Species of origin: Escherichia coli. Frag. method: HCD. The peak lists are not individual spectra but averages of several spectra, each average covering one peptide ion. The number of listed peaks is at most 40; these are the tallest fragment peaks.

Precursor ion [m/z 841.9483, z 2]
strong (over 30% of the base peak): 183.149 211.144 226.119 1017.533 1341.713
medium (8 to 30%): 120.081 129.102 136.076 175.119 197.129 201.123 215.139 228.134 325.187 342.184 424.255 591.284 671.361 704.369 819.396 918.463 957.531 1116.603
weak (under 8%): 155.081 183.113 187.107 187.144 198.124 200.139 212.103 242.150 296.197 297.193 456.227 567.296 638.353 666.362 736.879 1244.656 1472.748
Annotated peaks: y1 175.119, a2 183.149, int(PQ-CO) 198.124, int(QV-CO) 200.139, b2 211.144, int(PQ) 226.119, int(QV) 228.134, int(PQV) 325.187, b3 342.184, int(PQVV) 424.255, int(MPQV) 456.227, b5 567.296, y7 591.284, int(PQVVVD) 638.353, b6 666.362, y14 2+ 671.361, y8 704.369, y15 2+ 736.879, y9 819.396, y10 918.463, y11 1017.533, y12 1116.603, y13 1244.656, y14 1341.713, y15 1472.748
Best hit: PLMPQVVVDLGSGGTGR (99%)
Modifications: none | Share of listed intensity explained: 83% | Source protein: Probable ABC transporter periplasmic-binding protein SapA (sapA, Q47622) | Location: 242-258 | Order not fixed by the main ion series: P1-L2, G11-G16